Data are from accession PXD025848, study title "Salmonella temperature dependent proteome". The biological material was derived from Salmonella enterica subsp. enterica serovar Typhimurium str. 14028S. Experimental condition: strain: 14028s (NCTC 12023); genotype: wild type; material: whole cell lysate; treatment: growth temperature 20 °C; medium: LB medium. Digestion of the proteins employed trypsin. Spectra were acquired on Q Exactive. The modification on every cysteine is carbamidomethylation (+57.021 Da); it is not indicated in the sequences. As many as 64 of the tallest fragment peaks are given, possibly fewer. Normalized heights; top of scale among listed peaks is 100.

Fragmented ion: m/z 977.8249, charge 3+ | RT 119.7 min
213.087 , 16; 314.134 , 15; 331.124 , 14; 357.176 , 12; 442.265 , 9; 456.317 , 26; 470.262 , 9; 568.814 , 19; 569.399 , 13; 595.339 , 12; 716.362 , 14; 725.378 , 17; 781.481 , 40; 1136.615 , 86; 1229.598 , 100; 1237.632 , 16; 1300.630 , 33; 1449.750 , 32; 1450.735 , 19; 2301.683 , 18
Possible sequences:
#1 LGADIIGTTMSGYTTPDTPEEPDLPLVK, probability 90%
Modified residues: none | Bonds covered: 7 of 27 | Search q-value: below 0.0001 | Neutral mass: 2930.453 Da | Order not shown by the fragments: L1-D4, I6-T15, P16-T18, P19-E21, P22-D23, P25-K28
Peak annotations:
213.087 , 16 "internal-PD"; 314.134 , 15 "internal-TPD"; 331.124 , 14 "?"; 357.176 , 12 "b4+"; 442.265 , 9 "a5+"; 456.317 , 26 "y4+"; 470.262 , 9 "b5+"; 568.814 , 19 "y10++"; 569.399 , 13 "y5+"; 595.339 , 12 "?"; 716.362 , 14 "y13-H2O++"; 725.378 , 17 "y13++"; 781.481 , 40 "y7+"; 1136.615 , 86 "y10+"; 1229.598 , 100 "?"; 1237.632 , 16 "?"; 1300.630 , 33 "?"; 1449.750 , 32 "y13+"; 1450.735 , 19 "?"; 2301.683 , 18 "?"